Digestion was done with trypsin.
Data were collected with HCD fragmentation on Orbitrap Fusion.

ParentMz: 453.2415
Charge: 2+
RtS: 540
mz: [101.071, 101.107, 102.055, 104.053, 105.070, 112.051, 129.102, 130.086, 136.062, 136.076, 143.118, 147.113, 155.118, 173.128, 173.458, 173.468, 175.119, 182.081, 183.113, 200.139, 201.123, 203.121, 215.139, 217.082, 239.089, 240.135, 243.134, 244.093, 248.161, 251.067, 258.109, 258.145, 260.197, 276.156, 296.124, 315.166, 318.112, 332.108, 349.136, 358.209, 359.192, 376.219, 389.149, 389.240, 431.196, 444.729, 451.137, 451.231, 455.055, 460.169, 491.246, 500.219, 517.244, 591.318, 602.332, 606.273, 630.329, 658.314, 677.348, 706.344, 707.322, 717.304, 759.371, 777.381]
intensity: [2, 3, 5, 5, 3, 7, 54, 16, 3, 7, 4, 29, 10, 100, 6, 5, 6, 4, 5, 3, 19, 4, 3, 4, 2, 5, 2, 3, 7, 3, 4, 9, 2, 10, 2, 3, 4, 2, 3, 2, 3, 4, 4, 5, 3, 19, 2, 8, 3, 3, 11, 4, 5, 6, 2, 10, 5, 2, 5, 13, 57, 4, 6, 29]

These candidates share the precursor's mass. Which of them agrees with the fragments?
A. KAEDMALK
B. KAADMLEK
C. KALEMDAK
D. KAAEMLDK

Answer: B (KAADMLEK). Number of matched b and y ions: 6 for A, 9 for B, 5 for C and 5 for D.

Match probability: 85%
Close rivals: KADAMLEK, 15%
Ions assigned (first sequence): a1 = 101.107; Imm-E = 102.055; Imm-M = 104.053; y1-H2O = 129.102; y1-NH3 = 130.086; y1 = 147.113; b2-NH3 = 183.113; b2 = 200.139; AAD internal = 258.109; y2-H2O = 258.145; y2 = 276.156; ADM internal = 318.112; AADM internal = 389.149; y3 = 389.240; ADML internal = 431.196; precursor-NH3 2+ = 444.729; b5-NH3 = 500.219; b5 = 517.244; a6 = 602.332; b6 = 630.329; y6 = 706.344; b7 = 759.371; y7 = 777.381